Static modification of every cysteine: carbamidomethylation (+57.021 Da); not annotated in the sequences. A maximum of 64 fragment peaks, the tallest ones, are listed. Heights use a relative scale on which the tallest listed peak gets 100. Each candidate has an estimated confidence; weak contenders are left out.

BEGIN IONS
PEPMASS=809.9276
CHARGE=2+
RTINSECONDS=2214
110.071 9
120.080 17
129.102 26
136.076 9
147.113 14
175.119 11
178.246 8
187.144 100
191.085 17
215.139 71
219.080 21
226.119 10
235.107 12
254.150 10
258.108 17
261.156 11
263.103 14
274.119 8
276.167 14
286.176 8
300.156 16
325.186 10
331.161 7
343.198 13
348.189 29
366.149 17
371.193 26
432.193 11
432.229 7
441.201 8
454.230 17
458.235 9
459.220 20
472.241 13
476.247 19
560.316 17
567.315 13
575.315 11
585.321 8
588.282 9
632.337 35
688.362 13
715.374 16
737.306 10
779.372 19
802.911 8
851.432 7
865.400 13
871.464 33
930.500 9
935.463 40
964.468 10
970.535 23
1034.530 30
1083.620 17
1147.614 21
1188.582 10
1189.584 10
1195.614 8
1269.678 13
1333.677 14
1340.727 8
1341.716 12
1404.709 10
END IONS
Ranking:
#1 TLAGELVK[Formyl]M[Oxidation]GVQSNK: 90%
PTMs: formylation on K8 and oxidation on M9
Monoisotopic mass: 1617.8396 Da
Observed mass: 1617.841 Da
Residues whose order the peaks leave open: T1-L2
Annotated peaks: a2 187.144; b2 215.139; y8 935.463; y6 632.337; y8-CH4SO 871.464; y9 1034.530; y3 348.189; y1-H2O 129.102; internal LAGE 371.193; y9-CH4SO 970.535; y10 1147.614; y4-NH3 459.220; y4 476.247; y7 779.372; internal AGE 258.108; b5-H2O 454.230; y10-CH4SO 1083.620; y7-CH4SO 715.374; internal GEL 300.156; y12 1333.677; y1 147.113; b6-H2O 567.315; b4 343.198; b5 472.241; y12-CH4SO 1269.678; y2 261.156; internal M[Oxidation]GVQ 432.193; y5 575.315; b4-H2O 325.186; y13 1404.709; y4-H2O 458.235; b3 286.176; b6 585.321; y3-NH3 331.161

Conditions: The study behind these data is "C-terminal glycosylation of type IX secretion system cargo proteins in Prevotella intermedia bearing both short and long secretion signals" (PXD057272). Organism: Prevotella intermedia ATCC 25611 = DSM 20706. Conditions of this sample: strain: ATCC 25611; medium: brain-heart infusion and tryptic soy broth with hemin, vitamin K and cysteine; time: 24 h growth. Digestion enzyme: trypsin. The mass spectrometer was Orbitrap Fusion Lumos.